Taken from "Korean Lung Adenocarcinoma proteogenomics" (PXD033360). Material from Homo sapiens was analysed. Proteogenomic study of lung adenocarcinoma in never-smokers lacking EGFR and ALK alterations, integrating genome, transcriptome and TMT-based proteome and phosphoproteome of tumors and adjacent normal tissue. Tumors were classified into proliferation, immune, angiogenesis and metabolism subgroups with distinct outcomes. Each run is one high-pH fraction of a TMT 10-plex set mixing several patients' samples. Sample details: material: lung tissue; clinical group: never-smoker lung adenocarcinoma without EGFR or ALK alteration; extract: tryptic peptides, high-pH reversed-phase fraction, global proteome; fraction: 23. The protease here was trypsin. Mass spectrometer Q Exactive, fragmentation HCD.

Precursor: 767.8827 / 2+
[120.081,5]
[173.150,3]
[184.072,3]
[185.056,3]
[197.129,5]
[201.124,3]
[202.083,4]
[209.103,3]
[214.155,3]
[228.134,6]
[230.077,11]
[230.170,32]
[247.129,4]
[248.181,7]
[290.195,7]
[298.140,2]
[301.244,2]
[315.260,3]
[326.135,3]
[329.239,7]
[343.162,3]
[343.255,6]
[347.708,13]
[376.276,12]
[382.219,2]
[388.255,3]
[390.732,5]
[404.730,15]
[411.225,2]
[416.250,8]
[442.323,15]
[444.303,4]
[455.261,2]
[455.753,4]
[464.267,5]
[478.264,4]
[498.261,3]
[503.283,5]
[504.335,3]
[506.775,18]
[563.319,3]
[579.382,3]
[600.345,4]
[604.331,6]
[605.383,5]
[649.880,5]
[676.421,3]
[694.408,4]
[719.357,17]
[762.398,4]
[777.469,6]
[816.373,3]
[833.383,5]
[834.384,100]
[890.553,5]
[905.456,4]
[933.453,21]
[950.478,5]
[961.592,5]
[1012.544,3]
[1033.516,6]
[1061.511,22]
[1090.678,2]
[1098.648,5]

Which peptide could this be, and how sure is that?
[TMT6plex]-WSTDDVQINDI (near certain)

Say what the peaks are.
whole tag 230.170, y_2 247.129, y_3-H2O 343.162, a_1 388.255, b_1 416.250, int. VQIN 455.261, b_2 503.283, b_3 604.331, b_4 719.357, b_5-H2O 816.373, b_5 834.384, a_6 905.456, b_6 933.453, a_7 1033.516, b_7 1061.511